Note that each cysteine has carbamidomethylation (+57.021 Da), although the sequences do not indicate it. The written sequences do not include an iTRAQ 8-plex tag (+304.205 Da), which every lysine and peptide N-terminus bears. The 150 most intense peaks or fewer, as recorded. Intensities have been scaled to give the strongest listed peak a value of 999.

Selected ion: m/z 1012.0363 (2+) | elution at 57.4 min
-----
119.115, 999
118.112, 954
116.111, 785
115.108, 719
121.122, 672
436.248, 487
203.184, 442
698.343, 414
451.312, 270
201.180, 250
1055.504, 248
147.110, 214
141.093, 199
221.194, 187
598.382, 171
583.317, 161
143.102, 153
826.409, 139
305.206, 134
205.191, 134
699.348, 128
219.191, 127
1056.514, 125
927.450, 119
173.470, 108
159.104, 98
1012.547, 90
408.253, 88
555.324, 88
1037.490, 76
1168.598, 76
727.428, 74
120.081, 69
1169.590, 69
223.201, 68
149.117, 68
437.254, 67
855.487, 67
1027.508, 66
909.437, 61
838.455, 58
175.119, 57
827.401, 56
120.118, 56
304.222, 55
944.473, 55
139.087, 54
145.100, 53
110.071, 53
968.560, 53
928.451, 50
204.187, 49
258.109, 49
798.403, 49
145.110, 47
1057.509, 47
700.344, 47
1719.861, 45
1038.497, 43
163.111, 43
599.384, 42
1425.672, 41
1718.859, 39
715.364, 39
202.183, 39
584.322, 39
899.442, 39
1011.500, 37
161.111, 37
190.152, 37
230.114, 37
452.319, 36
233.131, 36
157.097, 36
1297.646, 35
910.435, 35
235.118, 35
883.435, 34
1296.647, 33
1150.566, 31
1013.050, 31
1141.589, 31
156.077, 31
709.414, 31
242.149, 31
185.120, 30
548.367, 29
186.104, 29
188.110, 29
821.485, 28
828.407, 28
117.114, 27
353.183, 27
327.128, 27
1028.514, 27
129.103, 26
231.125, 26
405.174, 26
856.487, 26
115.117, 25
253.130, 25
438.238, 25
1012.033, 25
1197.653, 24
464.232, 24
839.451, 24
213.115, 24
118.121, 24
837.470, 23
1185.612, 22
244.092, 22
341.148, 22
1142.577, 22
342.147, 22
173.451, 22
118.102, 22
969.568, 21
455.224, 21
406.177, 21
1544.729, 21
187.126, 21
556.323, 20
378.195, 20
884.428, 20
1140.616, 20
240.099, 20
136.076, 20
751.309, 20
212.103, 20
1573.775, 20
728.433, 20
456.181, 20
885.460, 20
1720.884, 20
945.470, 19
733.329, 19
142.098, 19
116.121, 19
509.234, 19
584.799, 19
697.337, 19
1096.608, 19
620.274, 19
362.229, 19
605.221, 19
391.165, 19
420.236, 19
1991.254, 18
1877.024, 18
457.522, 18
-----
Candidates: {"MFDQTQIQEFK": 0.99}
Modified residues: only the fixed ones; Calculated monoisotopic mass: 2022.0706 Da; Precursor mass error: -6.2 ppm; Cleavages seen: 10 of 10; Residues whose order the peaks leave open: none
Peak assignments: [(451.312, "y_1"), (598.382, "y_2"), (727.428, "y_3"), (855.487, "y_4"), (968.560, "y_5"), (1096.608, "y_6"), (1197.653, "y_7"), (436.248, "b_1"), (583.317, "b_2"), (698.343, "b_3"), (826.409, "b_4"), (927.450, "b_5"), (1055.504, "b_6"), (1168.598, "b_7"), (1296.647, "b_8"), (1425.672, "b_9"), (709.414, "y_3-H2O"), (837.470, "y_4-H2O"), (838.455, "y_4-NH3"), (909.437, "b_5-H2O"), (1037.490, "b_6-H2O"), (1150.566, "b_7-H2O"), (408.253, "a_1"), (555.324, "a_2"), (798.403, "a_4"), (1027.508, "a_6"), (1012.033, "parent++"), (405.174, "int QEF"), (115.108, "tag reporter"), (115.117, "tag reporter"), (116.111, "tag reporter"), (116.121, "tag reporter"), (117.114, "tag reporter"), (118.102, "tag reporter"), (118.112, "tag reporter"), (118.121, "tag reporter"), (119.115, "tag reporter"), (120.118, "tag reporter"), (121.122, "tag reporter"), (437.254, "b_1 isotope"), (452.319, "y_1 isotope"), (556.323, "a_2 isotope"), (584.322, "b_2 isotope"), (599.384, "y_2 isotope"), (699.348, "b_3 isotope"), (728.433, "y_3 isotope"), (839.451, "y_4-NH3 isotope"), (856.487, "y_4 isotope"), (910.435, "b_5-H2O isotope"), (928.451, "b_5 isotope"), (969.568, "y_5 isotope"), (1028.514, "a_6 isotope"), (1038.497, "b_6-H2O isotope"), (1056.514, "b_6 isotope"), (1057.509, "b_6 2nd isotope"), (1297.646, "b_8 isotope")]

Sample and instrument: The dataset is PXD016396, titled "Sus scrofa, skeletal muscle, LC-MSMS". The biological source of the sample is Sus scrofa domesticus. Weaned piglets were fed a control diet (1.31% lysine), a lysine-deficient diet (0.83%), or a lysine-deficient diet followed by rescue with the control level, to test whether satellite cells and the mTORC1 pathway mediate lysine-driven muscle growth. Longissimus dorsi muscle from day 28 was analysed by 8-plex iTRAQ proteomics, with the three diet groups multiplexed in each run. Experimental condition: run type: fraction series; strain: Duroc x Landrace x Large White crossbred; material: longissimus dorsi skeletal muscle; multiplexed diets: control (1.31% lysine), lysine deficiency (0.83% lysine), lysine rescue, pooled reference; fraction: 14. The proteins underwent trypsin digestion. Acquisition: HCD on Orbitrap Fusion.